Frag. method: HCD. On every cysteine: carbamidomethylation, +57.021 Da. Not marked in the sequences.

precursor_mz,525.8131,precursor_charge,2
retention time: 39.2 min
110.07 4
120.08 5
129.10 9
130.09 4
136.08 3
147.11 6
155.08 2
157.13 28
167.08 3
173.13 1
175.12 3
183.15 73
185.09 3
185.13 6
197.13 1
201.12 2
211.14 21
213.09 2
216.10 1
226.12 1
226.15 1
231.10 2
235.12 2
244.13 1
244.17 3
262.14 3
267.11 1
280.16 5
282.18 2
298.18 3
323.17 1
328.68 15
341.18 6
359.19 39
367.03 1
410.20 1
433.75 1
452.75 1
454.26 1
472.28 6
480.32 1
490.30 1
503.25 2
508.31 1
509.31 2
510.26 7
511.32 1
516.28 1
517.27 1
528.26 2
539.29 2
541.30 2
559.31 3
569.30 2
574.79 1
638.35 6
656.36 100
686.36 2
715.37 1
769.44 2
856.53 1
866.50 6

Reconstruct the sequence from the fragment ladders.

Since the precursor at m/z 525.8131 has charge 2+, its neutral mass is 1049.612 Da.

y series, C-terminal end first, starting from the mass of water plus a proton (19.018):
y1 147.11: +128.09 = K
y2 262.14: +115.03 = D
y3 359.19: +97.05 = P
y4 472.28: +113.09 = L/I
y5 559.31: +87.03 = S
y6 656.36: +97.05 = P
y7 769.44: +113.08 = L/I
y8 866.50: +97.06 = P
From the last y ion up to MH+: 184.12 = a gap consistent with A + L/I

The b series goes from the N-terminus, and its starting value is a proton (1.007):
b2 185.13: +184.12 = a gap consistent with A + L/I
b3 282.18: +97.05 = P

From these steps alone: {184.12}PLPSLPDK. L = Leu or Ile.

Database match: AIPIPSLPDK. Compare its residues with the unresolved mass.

Gap 184.12 -> AI (184.121)
The whole peptide comes to 1049.612 Da, against 1049.612 measured.

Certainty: 99%
Interpreted peaks:
* 129.10 = y1-18
* 130.09 = y1-17
* 147.11 = y1
* 157.13 = a2
* 167.08 = int PS-18
* 173.13 = int SL-28
* 183.15 = int IP-28
* 185.09 = int PS
* 185.13 = b2
* 201.12 = int SL
* 211.14 = int IP
* 213.09 = int PD
* 244.13 = y2-18
* 262.14 = y2
* 280.16 = int IPS-18
* 282.18 = b3
* 298.18 = int IPS
* 328.68 = y6(2+)
* 341.18 = y3-18
* 359.19 = y3
* 433.75 = y8(2+)
* 454.26 = y4-18
* 472.28 = y4
* 508.31 = int PIPSL
* 510.26 = int PSLPD
* 541.30 = y5-18
* 559.31 = y5
* 638.35 = y6-18
* 656.36 = y6
* 769.44 = y7
* 866.50 = y8